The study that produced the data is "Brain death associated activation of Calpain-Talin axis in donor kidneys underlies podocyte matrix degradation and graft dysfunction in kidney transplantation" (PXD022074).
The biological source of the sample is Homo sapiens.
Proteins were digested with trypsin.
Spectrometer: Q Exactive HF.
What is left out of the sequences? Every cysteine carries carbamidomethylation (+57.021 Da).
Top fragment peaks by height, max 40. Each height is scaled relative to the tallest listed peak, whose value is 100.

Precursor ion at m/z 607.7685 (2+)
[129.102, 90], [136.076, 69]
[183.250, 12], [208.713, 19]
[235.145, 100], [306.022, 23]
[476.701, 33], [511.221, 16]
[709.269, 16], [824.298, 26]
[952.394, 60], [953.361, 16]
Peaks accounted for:
| m/z | ion |
|---|---|
| 709.27 | y5 |
| 824.30 | y6 |
| 952.39 | y7 |
| 476.70 | y7 2+ |
| 129.10 | y1-H2O |
| 235.15 | a2 |
| 136.08 | immonium Y |
Call: YVKDCNCQK 90%
Backbone bonds with an ion: 3 of 8 | Source protein: Multimerin-2 (MMRN2, Q9H8L6)